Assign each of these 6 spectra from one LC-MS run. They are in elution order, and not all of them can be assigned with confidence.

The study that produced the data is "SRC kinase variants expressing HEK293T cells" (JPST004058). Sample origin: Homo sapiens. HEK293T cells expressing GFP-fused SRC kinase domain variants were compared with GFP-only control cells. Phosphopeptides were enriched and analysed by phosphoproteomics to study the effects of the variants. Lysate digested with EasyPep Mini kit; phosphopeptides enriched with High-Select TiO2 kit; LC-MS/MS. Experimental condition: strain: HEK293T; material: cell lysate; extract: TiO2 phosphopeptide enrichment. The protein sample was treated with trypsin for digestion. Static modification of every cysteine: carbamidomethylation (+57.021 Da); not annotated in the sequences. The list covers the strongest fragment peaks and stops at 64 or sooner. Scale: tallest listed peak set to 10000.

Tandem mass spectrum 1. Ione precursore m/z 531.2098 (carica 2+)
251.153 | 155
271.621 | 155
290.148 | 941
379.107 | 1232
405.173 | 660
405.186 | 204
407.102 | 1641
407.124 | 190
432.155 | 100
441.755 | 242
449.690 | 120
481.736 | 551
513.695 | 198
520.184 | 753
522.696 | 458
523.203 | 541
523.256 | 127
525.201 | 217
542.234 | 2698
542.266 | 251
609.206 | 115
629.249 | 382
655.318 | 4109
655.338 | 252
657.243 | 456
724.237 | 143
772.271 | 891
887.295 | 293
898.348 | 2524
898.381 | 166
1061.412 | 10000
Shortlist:
1. YY[+79.9663]LHDDR (prob. 0.90)
2. Y[+79.9663]YLHDDR (prob. 0.05)
Same sequence; the site is what is uncertain.
PTMs: phosphorylation on Y2
Calculated mass: 1060.4015 Da
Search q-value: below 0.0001
Assignments (first sequence):
251.153 | 155 ?
271.621 | 155 y4^2
290.148 | 941 y2
379.107 | 1232 a2
405.173 | 660 y3
405.186 | 204 ?
407.102 | 1641 b2
407.124 | 190 ?
432.155 | 100 ?
441.755 | 242 ?
449.690 | 120 ?
481.736 | 551 ?
513.695 | 198 ?
520.184 | 753 b3
522.696 | 458 precursor-NH3^2
523.203 | 541 ?
523.256 | 127 ?
525.201 | 217 y4-NH3
542.234 | 2698 y4
542.266 | 251 ?
609.206 | 115 internal Y[+79.9663]LHD
629.249 | 382 a4
655.318 | 4109 y5
655.338 | 252 ?
657.243 | 456 b4
724.237 | 143 ?
772.271 | 891 b5
887.295 | 293 b6
898.348 | 2524 y6
898.381 | 166 ?
1061.412 | 10000 precursor

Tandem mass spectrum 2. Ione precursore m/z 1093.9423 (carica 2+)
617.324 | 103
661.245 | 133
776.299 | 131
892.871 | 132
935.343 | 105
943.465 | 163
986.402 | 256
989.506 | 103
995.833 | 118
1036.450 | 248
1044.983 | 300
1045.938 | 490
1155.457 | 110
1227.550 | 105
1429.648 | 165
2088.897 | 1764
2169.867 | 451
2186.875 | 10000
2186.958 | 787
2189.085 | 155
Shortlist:
1. SEGEGEAASADDGS[+79.9663]LNTSGAGPK (prob. 0.30)
2. SEGEGEAAS[+79.9663]ADDGSLNTSGAGPK (prob. 0.25)
3. anything else (prob. 0.45)
Same sequence; the site is what is uncertain.
Assignments (first sequence):
617.324 | 103 y7
661.245 | 133 ?
776.299 | 131 ?
892.871 | 132 y19^2
935.343 | 105 ?
943.465 | 163 ?
986.402 | 256 ?
989.506 | 103 ?
995.833 | 118 ?
1036.450 | 248 ?
1044.983 | 300 ?
1045.938 | 490 ?
1155.457 | 110 ?
1227.550 | 105 ?
1429.648 | 165 y16-H3PO4
2088.897 | 1764 ?
2169.867 | 451 ?
2186.875 | 10000 precursor
2186.958 | 787 ?
2189.085 | 155 ?

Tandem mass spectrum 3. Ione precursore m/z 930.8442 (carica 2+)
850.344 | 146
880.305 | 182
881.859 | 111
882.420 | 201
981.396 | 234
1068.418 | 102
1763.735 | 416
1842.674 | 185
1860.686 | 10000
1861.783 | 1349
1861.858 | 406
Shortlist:
1. VQEY[+79.9663]HIMSSCY[+79.9663]QR (prob. 0.50)
2. VQEY[+79.9663]HIMSS[+79.9663]CYQR (prob. 0.35)
3. anything else (prob. 0.15)
Same sequence; the site is what is uncertain.
Assignments (first sequence):
850.344 | 146 b6
880.305 | 182 y6
881.859 | 111 precursor-H3PO4^2
882.420 | 201 ?
981.396 | 234 b7
1068.418 | 102 b8
1763.735 | 416 ?
1842.674 | 185 ?
1860.686 | 10000 precursor
1861.783 | 1349 ?
1861.858 | 406 ?

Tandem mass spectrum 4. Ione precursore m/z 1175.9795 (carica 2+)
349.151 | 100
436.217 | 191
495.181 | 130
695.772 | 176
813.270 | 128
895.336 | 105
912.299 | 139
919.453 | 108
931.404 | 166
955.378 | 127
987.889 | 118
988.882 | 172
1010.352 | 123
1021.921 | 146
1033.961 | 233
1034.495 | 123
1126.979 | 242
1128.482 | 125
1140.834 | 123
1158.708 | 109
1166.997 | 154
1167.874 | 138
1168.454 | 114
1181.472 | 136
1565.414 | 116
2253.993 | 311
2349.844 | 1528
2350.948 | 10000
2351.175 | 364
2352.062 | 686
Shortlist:
1. NHLS[+79.9663]PQQGGATPQVPS[+79.9663]PCCR (prob. 0.30)
2. NHLSPQQGGAT[+79.9663]PQVPS[+79.9663]PCCR (prob. 0.25)
3. anything else (prob. 0.45)
Same sequence; the site is what is uncertain.
Assignments (first sequence):
349.151 | 100 ?
436.217 | 191 ?
495.181 | 130 y3
695.772 | 176 ?
813.270 | 128 ?
895.336 | 105 ?
912.299 | 139 ?
919.453 | 108 ?
931.404 | 166 ?
955.378 | 127 ?
987.889 | 118 ?
988.882 | 172 ?
1010.352 | 123 ?
1021.921 | 146 ?
1033.961 | 233 ?
1034.495 | 123 ?
1126.979 | 242 precursor-H3PO4^2
1128.482 | 125 ?
1140.834 | 123 ?
1158.708 | 109 ?
1166.997 | 154 ?
1167.874 | 138 ?
1168.454 | 114 ?
1181.472 | 136 ?
1565.414 | 116 ?
2253.993 | 311 ?
2349.844 | 1528 ?
2350.948 | 10000 precursor
2351.175 | 364 ?
2352.062 | 686 ?

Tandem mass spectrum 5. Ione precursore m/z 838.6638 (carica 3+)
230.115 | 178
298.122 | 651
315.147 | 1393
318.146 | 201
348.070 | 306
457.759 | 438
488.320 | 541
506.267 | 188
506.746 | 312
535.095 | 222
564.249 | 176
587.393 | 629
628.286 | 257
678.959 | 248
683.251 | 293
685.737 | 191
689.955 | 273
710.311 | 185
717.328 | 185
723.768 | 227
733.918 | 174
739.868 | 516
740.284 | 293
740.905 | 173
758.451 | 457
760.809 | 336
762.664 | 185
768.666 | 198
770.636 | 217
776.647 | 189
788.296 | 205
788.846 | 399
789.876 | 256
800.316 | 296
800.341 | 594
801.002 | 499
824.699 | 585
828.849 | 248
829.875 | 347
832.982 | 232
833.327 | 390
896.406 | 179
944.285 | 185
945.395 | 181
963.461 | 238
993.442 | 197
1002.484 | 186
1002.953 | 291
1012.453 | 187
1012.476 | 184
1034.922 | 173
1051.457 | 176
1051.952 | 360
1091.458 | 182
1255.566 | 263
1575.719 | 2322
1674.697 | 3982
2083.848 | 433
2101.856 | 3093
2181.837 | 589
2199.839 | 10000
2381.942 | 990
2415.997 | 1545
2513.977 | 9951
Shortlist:
1. WQPDTEEEY[+79.9663]EDS[+79.9663]SGNVVNKK (prob. 0.30)
2. WQPDTEEEY[+79.9663]EDSS[+79.9663]GNVVNKK (prob. 0.25)
3. WQPDT[+79.9663]EEEYEDS[+79.9663]SGNVVNKK (prob. 0.15)
4. WQPDT[+79.9663]EEEYEDSS[+79.9663]GNVVNKK (prob. 0.15)
Same sequence; the site is what is uncertain.
Assignments (first sequence):
230.115 | 178 ?
298.122 | 651 b2-NH3
315.147 | 1393 b2
318.146 | 201 ?
348.070 | 306 ?
457.759 | 438 y9-H3PO4^2
488.320 | 541 y4
506.267 | 188 ?
506.746 | 312 y9^2
535.095 | 222 ?
564.249 | 176 y10^2
587.393 | 629 y5
628.286 | 257 ?
678.959 | 248 ?
683.251 | 293 ?
685.737 | 191 ?
689.955 | 273 ?
710.311 | 185 ?
717.328 | 185 ?
723.768 | 227 ?
733.918 | 174 ?
739.868 | 516 ?
740.284 | 293 b6-NH3
740.905 | 173 ?
758.451 | 457 y7
760.809 | 336 ?
762.664 | 185 ?
768.666 | 198 ?
770.636 | 217 ?
776.647 | 189 ?
788.296 | 205 ?
788.846 | 399 ?
789.876 | 256 ?
800.316 | 296 ?
800.341 | 594 ?
801.002 | 499 ?
824.699 | 585 ?
828.849 | 248 ?
829.875 | 347 ?
832.982 | 232 precursor-NH3^3
833.327 | 390 ?
896.406 | 179 ?
944.285 | 185 ?
945.395 | 181 y16-H3PO4^2
963.461 | 238 ?
993.442 | 197 ?
1002.484 | 186 ?
1002.953 | 291 ?
1012.453 | 187 ?
1012.476 | 184 y9
1034.922 | 173 ?
1051.457 | 176 ?
1051.952 | 360 ?
1091.458 | 182 ?
1255.566 | 263 ?
1575.719 | 2322 ?
1674.697 | 3982 ?
2083.848 | 433 ?
2101.856 | 3093 y18-H3PO4
2181.837 | 589 y18-H2O
2199.839 | 10000 y18
2381.942 | 990 ?
2415.997 | 1545 ?
2513.977 | 9951 precursor

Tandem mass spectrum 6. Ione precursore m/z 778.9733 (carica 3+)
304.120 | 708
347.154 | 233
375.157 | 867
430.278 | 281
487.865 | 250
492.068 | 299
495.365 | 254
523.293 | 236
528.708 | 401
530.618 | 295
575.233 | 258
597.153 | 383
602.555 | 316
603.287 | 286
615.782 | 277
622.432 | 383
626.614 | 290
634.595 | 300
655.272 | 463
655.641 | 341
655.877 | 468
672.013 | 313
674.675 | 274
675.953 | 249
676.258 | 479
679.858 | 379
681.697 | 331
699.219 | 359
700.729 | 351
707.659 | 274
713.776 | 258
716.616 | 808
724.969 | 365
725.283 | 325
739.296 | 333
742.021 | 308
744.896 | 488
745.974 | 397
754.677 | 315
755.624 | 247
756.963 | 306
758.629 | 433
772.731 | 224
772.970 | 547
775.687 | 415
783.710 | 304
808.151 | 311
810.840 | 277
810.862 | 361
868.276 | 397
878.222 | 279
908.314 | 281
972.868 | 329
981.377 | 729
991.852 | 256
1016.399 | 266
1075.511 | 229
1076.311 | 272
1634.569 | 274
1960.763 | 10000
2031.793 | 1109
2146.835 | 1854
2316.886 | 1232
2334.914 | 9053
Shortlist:
1. TSDAPY[+79.9663]DSADDWSEHISSSGK (prob. 0.50)
2. anything else (prob. 0.50)
Assignments:
304.120 | 708 b3
347.154 | 233 a4
375.157 | 867 b4
430.278 | 281 ?
487.865 | 250 ?
492.068 | 299 ?
495.365 | 254 ?
523.293 | 236 ?
528.708 | 401 ?
530.618 | 295 ?
575.233 | 258 ?
597.153 | 383 ?
602.555 | 316 ?
603.287 | 286 ?
615.782 | 277 ?
622.432 | 383 ?
626.614 | 290 ?
634.595 | 300 ?
655.272 | 463 ?
655.641 | 341 ?
655.877 | 468 ?
672.013 | 313 ?
674.675 | 274 ?
675.953 | 249 ?
676.258 | 479 ?
679.858 | 379 ?
681.697 | 331 ?
699.219 | 359 ?
700.729 | 351 ?
707.659 | 274 ?
713.776 | 258 ?
716.616 | 808 ?
724.969 | 365 ?
725.283 | 325 ?
739.296 | 333 ?
742.021 | 308 ?
744.896 | 488 ?
745.974 | 397 ?
754.677 | 315 ?
755.624 | 247 ?
756.963 | 306 ?
758.629 | 433 ?
772.731 | 224 ?
772.970 | 547 precursor-H2O^3
775.687 | 415 ?
783.710 | 304 ?
808.151 | 311 ?
810.840 | 277 y15^2
810.862 | 361 ?
868.276 | 397 ?
878.222 | 279 ?
908.314 | 281 ?
972.868 | 329 ?
981.377 | 729 ?
991.852 | 256 ?
1016.399 | 266 y18^2
1075.511 | 229 ?
1076.311 | 272 ?
1634.569 | 274 ?
1960.763 | 10000 y17
2031.793 | 1109 y18
2146.835 | 1854 y19
2316.886 | 1232 ?
2334.914 | 9053 precursor